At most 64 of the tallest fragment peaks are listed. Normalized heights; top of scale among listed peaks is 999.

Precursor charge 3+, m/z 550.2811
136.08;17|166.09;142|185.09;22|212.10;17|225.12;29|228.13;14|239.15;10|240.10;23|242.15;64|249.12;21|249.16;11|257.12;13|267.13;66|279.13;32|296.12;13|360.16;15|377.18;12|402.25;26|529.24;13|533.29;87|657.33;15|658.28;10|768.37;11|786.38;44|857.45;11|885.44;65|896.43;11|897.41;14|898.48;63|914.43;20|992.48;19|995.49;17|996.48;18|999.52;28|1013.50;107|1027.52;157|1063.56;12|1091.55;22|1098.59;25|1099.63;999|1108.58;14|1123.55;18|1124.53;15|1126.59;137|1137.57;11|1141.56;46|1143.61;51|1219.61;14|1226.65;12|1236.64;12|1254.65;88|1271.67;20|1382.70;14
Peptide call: LQKERQDEVQQTF
How sure: confident, 99%
Other contenders: none close
Chemical formula: C70H113N21O25
Monoisotopic mass: 1647.8216 Da
Precursor error: -0.1 ppm
Source protein: uS12 prolyl 3-hydroxylase (C17G10.1, Q09973)
Protein's organism: Caenorhabditis elegans
Neutral mass: 1647.821 Da
Assigned peaks:
* 1027.52 = b8
* 166.09 = y1
* 1126.59 = b9
* 1254.65 = b10
* 267.13 = y2
* 242.15 = b2
* 898.48 = b7
* 225.12 = b2-NH3
* 999.52 = a8
* 1098.59 = a9
* 249.12 = y2-H2O
* 1108.58 = b9-H2O
* 1382.70 = b11
* 529.24 = internal ERQD
* 1226.65 = a10
* 1236.64 = b10-H2O
* 377.18 = y3-H2O

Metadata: Species: Caenorhabditis elegans. Sample conditions: strain: syp-4::ha(ie29); gfp::cosa-1(meIs8); genotype: HA-tagged SYP-4, GFP-tagged COSA-1; material: meiotic nuclei from germline; time: young adult (48 hours after L1); medium: peptone-enriched nematode growth medium with E. coli OP50; treatment: bait: anti-HA antibody (SYP-4::HA); extract: anti-HA immunoprecipitation, in-gel digestion. Peptides were produced with chymotrypsin as the protease.